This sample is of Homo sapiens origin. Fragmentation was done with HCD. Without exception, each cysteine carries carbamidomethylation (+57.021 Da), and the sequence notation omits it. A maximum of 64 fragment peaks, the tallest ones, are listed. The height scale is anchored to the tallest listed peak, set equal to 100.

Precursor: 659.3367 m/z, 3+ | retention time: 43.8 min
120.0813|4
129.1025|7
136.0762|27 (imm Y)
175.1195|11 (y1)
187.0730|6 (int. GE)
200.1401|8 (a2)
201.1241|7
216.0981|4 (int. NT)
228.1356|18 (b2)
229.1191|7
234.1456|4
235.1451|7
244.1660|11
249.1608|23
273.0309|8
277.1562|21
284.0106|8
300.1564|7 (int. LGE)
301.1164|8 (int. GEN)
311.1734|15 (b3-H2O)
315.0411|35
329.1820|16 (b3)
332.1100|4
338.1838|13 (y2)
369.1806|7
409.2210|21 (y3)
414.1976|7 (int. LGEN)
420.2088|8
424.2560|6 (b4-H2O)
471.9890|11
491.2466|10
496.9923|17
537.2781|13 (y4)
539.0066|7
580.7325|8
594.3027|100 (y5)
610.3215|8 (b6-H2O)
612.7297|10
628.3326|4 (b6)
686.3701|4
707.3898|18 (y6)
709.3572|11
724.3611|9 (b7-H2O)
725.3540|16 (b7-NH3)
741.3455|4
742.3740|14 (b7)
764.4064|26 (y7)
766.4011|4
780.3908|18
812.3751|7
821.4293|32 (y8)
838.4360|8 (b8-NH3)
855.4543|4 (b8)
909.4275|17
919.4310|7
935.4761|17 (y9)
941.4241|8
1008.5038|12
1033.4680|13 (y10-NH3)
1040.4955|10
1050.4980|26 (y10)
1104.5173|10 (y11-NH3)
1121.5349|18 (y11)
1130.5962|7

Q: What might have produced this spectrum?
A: INTLGENIADNGGLGQAYR
Probability: 99%
Also possible: -

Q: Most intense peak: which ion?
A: The signal at m/z 594.3027 is annotated y5: the last 5 residues (GQAYR), charge 1+.

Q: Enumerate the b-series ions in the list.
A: b2, b3, b6, b7 and b8.